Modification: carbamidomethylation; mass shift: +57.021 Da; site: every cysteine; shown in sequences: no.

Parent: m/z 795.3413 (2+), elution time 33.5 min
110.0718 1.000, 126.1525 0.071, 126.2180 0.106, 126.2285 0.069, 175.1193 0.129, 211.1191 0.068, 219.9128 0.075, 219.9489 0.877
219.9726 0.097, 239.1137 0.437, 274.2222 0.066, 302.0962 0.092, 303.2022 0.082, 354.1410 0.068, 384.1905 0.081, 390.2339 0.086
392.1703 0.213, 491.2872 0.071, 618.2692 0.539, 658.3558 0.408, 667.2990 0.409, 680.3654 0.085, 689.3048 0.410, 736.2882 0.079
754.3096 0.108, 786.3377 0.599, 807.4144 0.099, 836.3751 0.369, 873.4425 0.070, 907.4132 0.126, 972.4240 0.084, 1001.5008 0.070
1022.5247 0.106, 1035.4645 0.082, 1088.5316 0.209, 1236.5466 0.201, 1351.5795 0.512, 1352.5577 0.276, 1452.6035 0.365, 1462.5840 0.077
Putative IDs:
  HTDSNQAFAPEGCR (0.99)
Theoretical neutral mass: 1588.6689 Da; Precursor mass error: -0.5 ppm; Matched intensity: 59%; Source protein: Enhancer of mRNA-decapping protein 4 homolog (Ge-1, Q9VKK1); Species: Drosophila melanogaster; Order taken from the database: S4-N5, P10-E11, G12-C13
Fragment annotation:
ion	m/z
imm(H)	110.0718
y1	175.1193
a2	211.1191
b2	239.1137
b3	354.1410
y3	392.1703
y5	618.2692
y6	689.3048
b7	754.3096
precursor-H2O^2+	786.3377
y7	836.3751
y8	907.4132
b9	972.4240
y9	1035.4645
y11	1236.5466
y12	1351.5795
y13	1452.6035

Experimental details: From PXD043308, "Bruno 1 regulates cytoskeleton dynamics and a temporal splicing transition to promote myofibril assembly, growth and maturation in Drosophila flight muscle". Sample source (organism): Drosophila melanogaster. Experimental condition: material: flight muscle. The sample was digested using trypsin. How were the spectra acquired? On Q Exactive HF, using HCD.